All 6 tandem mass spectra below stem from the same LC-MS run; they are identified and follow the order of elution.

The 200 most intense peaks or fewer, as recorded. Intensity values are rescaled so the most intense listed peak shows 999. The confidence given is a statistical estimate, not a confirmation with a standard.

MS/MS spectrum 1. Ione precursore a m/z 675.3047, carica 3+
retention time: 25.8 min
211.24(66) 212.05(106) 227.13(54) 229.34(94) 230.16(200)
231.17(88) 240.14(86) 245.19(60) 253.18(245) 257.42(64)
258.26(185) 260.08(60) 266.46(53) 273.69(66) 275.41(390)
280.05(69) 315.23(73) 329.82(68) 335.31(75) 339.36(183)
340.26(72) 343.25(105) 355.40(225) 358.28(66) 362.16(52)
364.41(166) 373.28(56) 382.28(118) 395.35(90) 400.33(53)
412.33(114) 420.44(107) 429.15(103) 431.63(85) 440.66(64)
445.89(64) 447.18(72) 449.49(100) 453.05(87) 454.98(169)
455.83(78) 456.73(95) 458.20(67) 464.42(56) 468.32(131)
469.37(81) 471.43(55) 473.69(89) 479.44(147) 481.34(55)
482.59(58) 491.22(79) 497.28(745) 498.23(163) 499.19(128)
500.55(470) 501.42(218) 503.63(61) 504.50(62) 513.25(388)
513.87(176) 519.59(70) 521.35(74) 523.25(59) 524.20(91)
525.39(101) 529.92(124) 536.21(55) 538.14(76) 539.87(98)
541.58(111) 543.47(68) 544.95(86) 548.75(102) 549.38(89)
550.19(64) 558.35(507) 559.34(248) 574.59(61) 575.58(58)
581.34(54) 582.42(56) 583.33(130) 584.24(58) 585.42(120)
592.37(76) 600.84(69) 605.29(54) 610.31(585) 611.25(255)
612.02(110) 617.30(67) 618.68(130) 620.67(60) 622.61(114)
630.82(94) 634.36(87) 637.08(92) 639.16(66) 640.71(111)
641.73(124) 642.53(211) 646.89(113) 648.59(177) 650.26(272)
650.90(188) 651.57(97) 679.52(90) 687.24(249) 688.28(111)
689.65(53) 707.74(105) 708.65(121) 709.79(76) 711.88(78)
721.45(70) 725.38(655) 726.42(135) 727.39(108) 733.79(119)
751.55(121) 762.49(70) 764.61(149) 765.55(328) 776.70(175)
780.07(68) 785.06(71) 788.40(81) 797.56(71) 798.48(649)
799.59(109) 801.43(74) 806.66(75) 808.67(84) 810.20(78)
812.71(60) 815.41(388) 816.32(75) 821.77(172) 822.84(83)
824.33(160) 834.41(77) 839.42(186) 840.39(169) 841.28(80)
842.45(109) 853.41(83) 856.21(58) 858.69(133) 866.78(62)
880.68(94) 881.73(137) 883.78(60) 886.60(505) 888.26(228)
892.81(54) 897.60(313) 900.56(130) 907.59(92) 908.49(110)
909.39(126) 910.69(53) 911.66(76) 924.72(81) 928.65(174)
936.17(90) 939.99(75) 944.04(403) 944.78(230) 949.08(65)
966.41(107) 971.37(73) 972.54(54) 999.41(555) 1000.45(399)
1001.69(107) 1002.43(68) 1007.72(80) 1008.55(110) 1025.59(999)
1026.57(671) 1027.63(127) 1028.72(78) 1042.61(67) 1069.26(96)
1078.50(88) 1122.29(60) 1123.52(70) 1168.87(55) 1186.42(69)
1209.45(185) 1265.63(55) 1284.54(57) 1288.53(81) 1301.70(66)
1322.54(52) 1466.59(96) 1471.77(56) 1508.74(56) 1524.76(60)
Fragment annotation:
y2 +KK: 275.41
y5 +GPE: 558.35
y7 +QE: 815.41
y8 +L: 928.65
y9 +P: 1025.59
y9++: 513.25
y13++: 764.61
y15++ +ED: 886.60
y16++ +D: 944.04
b2 +HD: 253.18
b3 +E: 382.28
b4 +D: 497.28
b5 +I: 610.31
b6 +D: 725.38
b7 +N: 839.42
b7++: 420.44
b8 +C(+57.02): 999.41
b8++: 500.55
b9++ +P: 548.75
b10 +L: 1209.45
b10++: 605.29
b12 +QE: 1466.59
b12++: 733.79
b13++ +G: 762.49
y2-NH3: 258.26
y7-NH3: 798.48
b4 M+1: 498.23
y5 M+1: 559.34
b5 M+1: 611.25
b6 M+1: 726.42
y7-NH3 M+1: 799.59
y7 M+1: 816.32
b8 M+1: 1000.45
y9 M+1: 1026.57
Shortlist:
  HDEDIDNC(+57.02)PLQEGPEKK 99%
Theoretical neutral mass: 2022.8953 Da; Backbone bonds with an ion: 13 of 16; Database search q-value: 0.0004; Precursor neutral mass: 2022.892 Da

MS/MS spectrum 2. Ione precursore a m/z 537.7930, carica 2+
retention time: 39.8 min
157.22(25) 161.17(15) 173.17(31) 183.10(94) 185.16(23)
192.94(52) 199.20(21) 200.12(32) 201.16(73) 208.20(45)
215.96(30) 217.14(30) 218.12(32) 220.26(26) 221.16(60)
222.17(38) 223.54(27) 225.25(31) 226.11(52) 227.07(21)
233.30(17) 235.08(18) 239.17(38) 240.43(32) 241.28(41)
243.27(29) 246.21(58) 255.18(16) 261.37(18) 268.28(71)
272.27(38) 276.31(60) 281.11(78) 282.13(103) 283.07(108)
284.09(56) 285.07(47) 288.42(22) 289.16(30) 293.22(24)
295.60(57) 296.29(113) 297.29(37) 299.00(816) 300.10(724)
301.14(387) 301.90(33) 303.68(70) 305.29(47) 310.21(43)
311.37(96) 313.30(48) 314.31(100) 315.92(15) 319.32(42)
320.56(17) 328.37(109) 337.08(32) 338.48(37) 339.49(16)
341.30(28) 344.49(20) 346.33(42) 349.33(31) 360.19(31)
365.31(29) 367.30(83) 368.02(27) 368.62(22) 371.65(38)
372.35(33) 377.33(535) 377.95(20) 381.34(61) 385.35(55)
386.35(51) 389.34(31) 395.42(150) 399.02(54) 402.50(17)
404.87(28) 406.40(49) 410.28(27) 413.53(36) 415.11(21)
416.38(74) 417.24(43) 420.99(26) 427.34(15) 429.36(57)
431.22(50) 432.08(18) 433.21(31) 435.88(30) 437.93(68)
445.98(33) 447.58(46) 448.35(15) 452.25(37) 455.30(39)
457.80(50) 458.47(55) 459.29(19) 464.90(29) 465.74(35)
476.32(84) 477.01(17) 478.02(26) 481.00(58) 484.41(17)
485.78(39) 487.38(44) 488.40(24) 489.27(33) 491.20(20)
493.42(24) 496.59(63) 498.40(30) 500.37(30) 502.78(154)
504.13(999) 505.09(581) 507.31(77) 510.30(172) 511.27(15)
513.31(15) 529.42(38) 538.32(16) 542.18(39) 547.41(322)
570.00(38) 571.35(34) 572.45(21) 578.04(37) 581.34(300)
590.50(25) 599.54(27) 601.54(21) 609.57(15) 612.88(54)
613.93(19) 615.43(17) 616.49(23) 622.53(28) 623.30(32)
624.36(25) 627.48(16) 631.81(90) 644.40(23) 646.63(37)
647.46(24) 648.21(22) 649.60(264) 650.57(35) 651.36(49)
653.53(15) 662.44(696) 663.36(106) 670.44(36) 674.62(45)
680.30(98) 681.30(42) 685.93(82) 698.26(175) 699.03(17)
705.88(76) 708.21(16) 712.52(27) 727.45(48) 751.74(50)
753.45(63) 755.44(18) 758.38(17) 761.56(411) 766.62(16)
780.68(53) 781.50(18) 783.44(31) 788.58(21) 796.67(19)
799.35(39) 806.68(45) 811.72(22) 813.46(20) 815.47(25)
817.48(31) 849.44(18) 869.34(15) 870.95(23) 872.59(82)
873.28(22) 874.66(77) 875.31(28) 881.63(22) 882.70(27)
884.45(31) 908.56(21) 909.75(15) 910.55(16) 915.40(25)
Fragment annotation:
y2 +TR: 276.31
y3 +T: 377.33
y4 +V: 476.32
y5 +A: 547.41
y6 +D: 662.44
y7 +V: 761.56
b2 +EA: 201.16
b3 +I: 314.31
b2-H2O: 183.10
b3-H2O: 296.29
b4-H2O: 395.42
b5-H2O: 510.30
b6-H2O: 581.34
a2: 173.17
a4: 385.35
a9: 872.59
b5-H2O M+1: 511.27
y6 M+1: 663.36
Shortlist:
  EAIVDAVTTR 99%
Theoretical neutral mass: 1073.5717 Da; Backbone bonds with an ion: 7 of 9; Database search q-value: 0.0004; Precursor neutral mass: 1073.571 Da

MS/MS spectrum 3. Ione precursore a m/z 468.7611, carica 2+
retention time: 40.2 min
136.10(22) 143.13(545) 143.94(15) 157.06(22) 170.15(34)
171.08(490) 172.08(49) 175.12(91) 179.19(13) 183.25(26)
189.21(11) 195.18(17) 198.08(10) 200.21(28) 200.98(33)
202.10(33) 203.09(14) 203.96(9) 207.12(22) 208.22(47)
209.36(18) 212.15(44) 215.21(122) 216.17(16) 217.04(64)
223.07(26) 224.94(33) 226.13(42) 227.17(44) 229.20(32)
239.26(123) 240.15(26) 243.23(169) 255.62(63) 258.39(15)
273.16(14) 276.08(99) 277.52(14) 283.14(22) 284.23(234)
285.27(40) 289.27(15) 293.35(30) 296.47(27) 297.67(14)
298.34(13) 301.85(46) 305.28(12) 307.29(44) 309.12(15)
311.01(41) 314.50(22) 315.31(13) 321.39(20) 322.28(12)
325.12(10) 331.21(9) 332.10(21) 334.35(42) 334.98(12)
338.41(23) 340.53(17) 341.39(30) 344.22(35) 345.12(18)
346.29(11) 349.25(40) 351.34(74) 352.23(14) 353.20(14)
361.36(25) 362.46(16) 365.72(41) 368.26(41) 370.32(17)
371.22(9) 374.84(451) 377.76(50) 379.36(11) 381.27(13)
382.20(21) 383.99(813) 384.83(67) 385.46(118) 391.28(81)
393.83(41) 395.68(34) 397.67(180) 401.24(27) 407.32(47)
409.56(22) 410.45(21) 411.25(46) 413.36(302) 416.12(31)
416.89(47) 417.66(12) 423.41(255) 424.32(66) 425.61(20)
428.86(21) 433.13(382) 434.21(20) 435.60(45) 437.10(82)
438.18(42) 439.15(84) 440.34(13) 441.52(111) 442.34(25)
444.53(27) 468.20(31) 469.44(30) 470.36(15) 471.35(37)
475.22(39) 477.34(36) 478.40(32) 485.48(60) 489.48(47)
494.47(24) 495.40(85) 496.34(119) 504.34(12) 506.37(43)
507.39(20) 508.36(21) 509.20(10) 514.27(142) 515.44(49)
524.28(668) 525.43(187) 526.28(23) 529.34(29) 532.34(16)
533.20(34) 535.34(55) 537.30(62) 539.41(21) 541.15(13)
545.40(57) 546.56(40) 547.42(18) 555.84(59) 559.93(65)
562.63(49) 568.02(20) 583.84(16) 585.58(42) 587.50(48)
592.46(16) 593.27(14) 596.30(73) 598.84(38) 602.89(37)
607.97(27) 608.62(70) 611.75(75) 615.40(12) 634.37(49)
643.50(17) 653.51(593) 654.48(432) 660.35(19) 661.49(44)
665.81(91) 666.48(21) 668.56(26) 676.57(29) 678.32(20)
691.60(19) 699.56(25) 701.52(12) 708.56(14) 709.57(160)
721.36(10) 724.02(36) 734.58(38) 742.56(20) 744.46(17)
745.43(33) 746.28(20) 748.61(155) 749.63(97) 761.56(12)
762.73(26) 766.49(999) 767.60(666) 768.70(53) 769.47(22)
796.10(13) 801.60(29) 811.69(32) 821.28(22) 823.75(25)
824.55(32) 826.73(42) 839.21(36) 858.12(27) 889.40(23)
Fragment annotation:
y1 +R: 175.12
y2 +T: 276.08
y3 +F: 423.41
y4 +T: 524.28
y5 +E: 653.51
y6 +L: 766.49
y6++: 383.99
y7++ +V: 433.13
b2 +AV: 171.08
b3 +L: 284.23
b4 +E: 413.36
b5 +T: 514.27
b5-H2O: 496.34
a2: 143.13
y3 M+1: 424.32
b5 M+1: 515.44
y4 M+1: 525.43
Shortlist:
  AVLETFTR 99%
Theoretical neutral mass: 935.5076 Da; Backbone bonds with an ion: 7 of 7; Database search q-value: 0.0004; Precursor neutral mass: 935.508 Da

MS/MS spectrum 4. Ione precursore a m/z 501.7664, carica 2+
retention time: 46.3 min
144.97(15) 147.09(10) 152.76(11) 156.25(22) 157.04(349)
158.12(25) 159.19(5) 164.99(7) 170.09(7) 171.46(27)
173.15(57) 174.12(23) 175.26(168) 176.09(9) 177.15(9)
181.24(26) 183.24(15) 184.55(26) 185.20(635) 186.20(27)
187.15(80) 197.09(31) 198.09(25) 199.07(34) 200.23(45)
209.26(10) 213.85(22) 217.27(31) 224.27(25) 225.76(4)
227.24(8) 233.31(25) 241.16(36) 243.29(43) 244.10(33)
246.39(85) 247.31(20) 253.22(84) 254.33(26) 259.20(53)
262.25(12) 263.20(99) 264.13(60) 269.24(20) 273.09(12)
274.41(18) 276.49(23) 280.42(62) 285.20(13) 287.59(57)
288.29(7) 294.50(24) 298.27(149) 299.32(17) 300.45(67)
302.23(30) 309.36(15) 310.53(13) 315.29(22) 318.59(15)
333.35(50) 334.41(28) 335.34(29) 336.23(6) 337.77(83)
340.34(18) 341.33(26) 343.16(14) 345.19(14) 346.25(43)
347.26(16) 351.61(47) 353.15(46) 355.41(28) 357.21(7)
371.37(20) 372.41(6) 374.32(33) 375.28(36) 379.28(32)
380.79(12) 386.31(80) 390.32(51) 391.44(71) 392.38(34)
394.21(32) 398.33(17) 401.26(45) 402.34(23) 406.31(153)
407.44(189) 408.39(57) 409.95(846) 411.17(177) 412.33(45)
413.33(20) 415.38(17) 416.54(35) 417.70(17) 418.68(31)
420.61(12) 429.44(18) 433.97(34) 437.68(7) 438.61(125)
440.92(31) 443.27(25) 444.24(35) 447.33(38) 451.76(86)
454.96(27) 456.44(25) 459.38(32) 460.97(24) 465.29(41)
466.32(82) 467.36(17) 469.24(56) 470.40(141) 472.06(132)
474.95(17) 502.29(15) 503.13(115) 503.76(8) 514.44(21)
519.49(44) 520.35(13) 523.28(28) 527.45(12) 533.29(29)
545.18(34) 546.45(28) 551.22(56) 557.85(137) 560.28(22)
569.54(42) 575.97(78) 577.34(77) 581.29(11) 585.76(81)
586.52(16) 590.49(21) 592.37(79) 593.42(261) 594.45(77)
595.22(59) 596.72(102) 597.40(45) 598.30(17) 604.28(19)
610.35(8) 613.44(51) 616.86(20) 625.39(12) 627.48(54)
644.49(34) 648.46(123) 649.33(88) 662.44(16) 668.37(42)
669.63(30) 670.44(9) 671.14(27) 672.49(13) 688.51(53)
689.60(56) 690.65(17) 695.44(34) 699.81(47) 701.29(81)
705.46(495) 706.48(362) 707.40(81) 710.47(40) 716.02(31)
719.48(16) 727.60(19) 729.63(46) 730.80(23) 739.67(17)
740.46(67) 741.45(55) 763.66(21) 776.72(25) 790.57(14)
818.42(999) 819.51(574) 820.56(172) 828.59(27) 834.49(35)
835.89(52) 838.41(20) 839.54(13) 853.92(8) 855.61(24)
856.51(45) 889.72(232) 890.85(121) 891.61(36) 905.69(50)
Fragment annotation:
y2 +WK: 333.35
y3 +G: 390.32
y5 +EE: 648.46
y6 +G: 705.46
y7 +L: 818.42
y7++: 409.95
y8 +A: 889.72
b2 +LA: 185.20
b3 +L: 298.27
b4 +G: 355.41
b6 +EE: 613.44
b8 +GW: 856.51
b5-H2O: 466.32
a2: 157.04
b5-H2O M+1: 467.36
y7 M+1: 819.51
y8 M+1: 890.85
Shortlist:
  LALGEEGWK 99%
Theoretical neutral mass: 1001.5182 Da; Backbone bonds with an ion: 7 of 8; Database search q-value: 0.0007; Precursor neutral mass: 1001.518 Da

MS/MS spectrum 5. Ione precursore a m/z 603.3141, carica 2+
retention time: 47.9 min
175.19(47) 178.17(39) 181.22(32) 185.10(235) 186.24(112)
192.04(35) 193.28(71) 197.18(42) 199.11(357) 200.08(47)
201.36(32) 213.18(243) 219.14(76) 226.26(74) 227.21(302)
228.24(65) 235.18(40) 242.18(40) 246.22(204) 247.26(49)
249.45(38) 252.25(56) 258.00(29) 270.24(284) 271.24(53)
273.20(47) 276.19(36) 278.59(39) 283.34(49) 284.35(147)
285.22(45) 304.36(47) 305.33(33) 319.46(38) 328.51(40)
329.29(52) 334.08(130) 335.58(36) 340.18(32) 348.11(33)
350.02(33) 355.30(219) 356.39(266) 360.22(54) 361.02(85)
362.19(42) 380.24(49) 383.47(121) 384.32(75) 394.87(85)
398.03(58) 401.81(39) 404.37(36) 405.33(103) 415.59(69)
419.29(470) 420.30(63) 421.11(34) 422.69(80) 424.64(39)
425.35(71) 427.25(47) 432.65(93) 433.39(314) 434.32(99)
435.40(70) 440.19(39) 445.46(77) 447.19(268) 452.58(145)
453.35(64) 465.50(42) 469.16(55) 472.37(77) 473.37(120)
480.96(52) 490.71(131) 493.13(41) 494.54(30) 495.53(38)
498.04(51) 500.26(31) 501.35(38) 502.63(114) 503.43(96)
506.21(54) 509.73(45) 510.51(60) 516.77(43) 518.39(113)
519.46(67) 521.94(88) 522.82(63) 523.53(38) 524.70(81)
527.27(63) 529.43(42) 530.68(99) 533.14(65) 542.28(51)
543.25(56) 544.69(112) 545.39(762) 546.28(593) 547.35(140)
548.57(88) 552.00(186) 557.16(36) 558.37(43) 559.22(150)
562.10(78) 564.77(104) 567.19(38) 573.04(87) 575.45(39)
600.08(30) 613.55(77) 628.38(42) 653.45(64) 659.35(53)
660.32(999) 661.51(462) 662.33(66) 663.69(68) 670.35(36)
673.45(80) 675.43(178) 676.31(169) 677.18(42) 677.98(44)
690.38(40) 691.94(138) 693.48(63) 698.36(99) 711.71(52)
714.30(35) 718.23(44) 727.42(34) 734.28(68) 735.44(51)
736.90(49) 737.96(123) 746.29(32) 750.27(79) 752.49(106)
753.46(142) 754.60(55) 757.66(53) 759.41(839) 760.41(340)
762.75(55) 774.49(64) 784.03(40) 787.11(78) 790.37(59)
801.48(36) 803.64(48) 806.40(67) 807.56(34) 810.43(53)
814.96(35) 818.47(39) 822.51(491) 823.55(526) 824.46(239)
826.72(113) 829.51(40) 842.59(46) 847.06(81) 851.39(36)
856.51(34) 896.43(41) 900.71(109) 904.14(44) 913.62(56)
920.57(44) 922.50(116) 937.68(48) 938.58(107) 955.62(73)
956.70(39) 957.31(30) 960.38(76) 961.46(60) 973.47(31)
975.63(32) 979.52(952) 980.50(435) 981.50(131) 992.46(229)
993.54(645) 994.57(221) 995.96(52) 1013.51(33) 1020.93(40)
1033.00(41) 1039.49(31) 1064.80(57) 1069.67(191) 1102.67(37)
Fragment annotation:
y1 +R: 175.19
y2 +A: 246.22
y5 +PSD: 545.39
y6 +D: 660.32
y7 +V: 759.41
y8 +Y: 922.50
y9 +G: 979.52
b2 +LL: 227.21
b3 +G: 284.35
b4 +Y: 447.19
y5-H2O: 527.27
b10-H2O: 1013.51
a2: 199.11
a4: 419.29
a5: 518.39
y6 M+1: 661.51
y7 M+1: 760.41
y9 M+1: 980.50
Shortlist:
  LLGYVDPSDAR 99%
Theoretical neutral mass: 1204.6088 Da; Backbone bonds with an ion: 7 of 10; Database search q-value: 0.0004; Precursor neutral mass: 1204.614 Da

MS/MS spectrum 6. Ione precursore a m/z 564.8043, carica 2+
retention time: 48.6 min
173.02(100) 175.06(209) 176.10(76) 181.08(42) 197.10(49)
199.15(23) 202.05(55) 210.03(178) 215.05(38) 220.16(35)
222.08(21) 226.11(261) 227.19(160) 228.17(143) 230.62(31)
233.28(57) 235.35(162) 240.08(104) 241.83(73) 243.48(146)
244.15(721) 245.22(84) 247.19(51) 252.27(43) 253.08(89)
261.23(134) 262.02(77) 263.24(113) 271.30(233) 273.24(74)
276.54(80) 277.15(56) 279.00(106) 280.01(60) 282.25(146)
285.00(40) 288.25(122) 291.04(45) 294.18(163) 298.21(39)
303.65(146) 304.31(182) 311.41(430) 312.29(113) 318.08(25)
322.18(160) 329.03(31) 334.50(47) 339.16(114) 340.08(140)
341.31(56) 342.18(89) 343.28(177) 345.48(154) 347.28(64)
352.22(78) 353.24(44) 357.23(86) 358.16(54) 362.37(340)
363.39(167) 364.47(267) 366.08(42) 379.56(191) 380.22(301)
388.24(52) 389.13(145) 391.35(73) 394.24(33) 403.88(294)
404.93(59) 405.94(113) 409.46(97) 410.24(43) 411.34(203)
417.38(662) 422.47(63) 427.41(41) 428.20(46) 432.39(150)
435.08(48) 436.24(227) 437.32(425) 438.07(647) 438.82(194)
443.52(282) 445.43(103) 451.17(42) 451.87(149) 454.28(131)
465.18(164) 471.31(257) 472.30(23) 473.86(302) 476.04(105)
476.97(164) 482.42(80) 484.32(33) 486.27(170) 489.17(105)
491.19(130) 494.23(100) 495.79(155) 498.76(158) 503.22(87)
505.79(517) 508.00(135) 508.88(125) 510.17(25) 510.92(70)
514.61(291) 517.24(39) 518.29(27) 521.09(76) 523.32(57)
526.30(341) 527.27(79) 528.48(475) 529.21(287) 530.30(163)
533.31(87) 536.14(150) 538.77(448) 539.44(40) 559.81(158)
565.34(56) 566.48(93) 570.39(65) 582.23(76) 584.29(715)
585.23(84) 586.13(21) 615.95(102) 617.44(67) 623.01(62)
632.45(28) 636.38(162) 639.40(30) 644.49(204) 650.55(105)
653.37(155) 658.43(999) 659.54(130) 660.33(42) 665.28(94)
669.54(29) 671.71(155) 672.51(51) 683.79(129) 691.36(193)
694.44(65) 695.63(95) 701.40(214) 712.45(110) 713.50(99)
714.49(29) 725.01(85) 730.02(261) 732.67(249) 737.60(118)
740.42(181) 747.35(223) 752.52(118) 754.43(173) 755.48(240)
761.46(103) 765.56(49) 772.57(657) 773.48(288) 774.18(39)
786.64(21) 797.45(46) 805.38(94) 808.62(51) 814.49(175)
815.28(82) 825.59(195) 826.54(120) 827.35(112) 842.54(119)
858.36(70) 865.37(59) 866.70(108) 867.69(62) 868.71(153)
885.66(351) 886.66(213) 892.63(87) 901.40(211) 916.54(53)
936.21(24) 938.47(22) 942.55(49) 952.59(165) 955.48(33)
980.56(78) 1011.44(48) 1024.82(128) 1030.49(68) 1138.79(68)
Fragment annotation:
y2 +ER: 304.31
y3 +L: 417.38
y5 +LQ: 658.43
y6 +N: 772.57
y7 +L: 885.66
b2 +DQ: 244.15
b3 +L: 357.23
b4 +N: 471.31
b5 +L: 584.29
b6 +Q: 712.45
b7 +L: 825.59
y6-NH3: 755.48
b2-H2O: 226.11
b3-H2O: 339.16
b4-NH3: 454.28
b6-H2O: 694.44
b4 M+1: 472.30
b5 M+1: 585.23
y5 M+1: 659.54
y6 M+1: 773.48
b7 M+1: 826.54
y7 M+1: 886.66
Shortlist:
  DQLNLQLER 99%
Theoretical neutral mass: 1127.5935 Da; Backbone bonds with an ion: 6 of 8; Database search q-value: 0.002; Precursor neutral mass: 1127.594 Da

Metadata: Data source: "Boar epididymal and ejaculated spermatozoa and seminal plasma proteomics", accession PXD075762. The biological material was derived from Sus scrofa domesticus. Conditions of this sample: strain: Pietrain; material: epididymal spermatozoa; health: mature fertile; fraction: gel band 16; extract: SDS extraction, SDS-PAGE in-gel tryptic digest. Enzymatic digestion was performed using trypsin. MS instrument: LTQ Orbitrap Velos | fragmentation: CID. Fragment m/z values are accurate only to about 0.5.